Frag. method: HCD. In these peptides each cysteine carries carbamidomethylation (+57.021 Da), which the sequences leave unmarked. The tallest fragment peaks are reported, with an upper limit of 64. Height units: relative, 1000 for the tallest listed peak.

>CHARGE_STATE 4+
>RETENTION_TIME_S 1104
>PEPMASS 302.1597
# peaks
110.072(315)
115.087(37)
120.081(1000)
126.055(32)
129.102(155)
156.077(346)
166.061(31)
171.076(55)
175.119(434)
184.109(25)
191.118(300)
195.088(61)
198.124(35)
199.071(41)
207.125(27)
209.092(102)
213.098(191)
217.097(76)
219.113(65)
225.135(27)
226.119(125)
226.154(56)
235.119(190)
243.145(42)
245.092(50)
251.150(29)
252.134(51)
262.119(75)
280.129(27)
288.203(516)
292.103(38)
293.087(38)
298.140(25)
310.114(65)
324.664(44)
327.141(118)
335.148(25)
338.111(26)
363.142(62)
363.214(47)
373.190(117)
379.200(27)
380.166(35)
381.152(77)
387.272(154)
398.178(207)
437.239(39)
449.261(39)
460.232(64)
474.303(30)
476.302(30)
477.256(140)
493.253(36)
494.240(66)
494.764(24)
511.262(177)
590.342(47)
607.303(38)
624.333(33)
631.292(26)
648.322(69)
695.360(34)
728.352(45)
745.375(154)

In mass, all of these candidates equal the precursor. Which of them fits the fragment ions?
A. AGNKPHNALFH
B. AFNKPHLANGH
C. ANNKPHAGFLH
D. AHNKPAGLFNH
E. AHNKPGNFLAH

Pick B, AFNKPHLANGH.

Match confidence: 99%
Annotation: imm H = 110.072, imm F = 120.081, y1 = 156.077, a2 = 191.118, y2-18 = 195.088, int PH-28 = 207.125, y2 = 213.098, b2 = 219.113, int KP = 226.154, int PH = 235.119, int NK = 243.145, int HL = 251.150, int FN = 262.119, y3-17 = 310.114, y6(2+) = 324.664, y3 = 327.141, int KPH = 363.214, y7(2+) = 373.190, y4-18 = 380.166, y4-17 = 381.152, y4 = 398.178, y8(2+) = 437.239, int NKPH = 477.256, y5-17 = 494.240, y5 = 511.262, y6-17 = 631.292, y6 = 648.322, b6 = 695.360, y7-17 = 728.352, y7 = 745.375